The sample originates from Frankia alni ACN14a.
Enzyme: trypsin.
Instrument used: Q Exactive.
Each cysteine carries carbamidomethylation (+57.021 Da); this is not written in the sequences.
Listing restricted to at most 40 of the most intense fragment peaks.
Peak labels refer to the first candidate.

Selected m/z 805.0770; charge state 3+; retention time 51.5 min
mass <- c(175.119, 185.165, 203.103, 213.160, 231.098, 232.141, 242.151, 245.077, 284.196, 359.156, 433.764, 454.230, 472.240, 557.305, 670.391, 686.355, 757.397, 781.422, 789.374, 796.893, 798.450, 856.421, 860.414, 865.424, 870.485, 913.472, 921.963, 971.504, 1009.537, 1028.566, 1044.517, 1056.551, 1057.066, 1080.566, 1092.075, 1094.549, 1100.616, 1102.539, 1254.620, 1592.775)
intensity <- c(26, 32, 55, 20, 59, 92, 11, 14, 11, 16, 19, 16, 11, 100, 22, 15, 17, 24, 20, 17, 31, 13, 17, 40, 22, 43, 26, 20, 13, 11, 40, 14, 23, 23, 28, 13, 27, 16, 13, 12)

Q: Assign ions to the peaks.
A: y1 +R = 175.119; y2 +G = 232.141; y5 +PLD = 557.305; y6 +L = 670.391; y7 +Q = 798.450; y8 +D = 913.472; y9 +M = 1044.517; y14 = 1592.775; y14++ = 796.893; y15++ +H = 865.424; y16++ +L = 921.963; y17++ +V = 971.504; y19++ +GL = 1056.551; y20++ +A = 1092.075; b2 +TE = 231.098; b4 +AG = 359.156; b5 +L = 472.240; b11 = 1094.549; y7-NH3 = 781.422; y15-H2O++ = 856.421; b5-H2O = 454.230; a2 = 203.103; int. LV-CO = 185.165; int. LV = 213.160; int. QL = 242.151

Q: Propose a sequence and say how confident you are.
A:
1. TEAGLVLHTGDFKMDQLPLDGR (very high, 99%)

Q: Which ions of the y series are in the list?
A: y1, y2, y5, y6, y7, y8, y9, y14, y15, y16, y17, y19 and y20.

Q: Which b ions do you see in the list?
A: b2, b4, b5 and b11.

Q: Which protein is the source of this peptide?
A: Ribonuclease J (rnj, Q0RDU7), residues 163 to 184.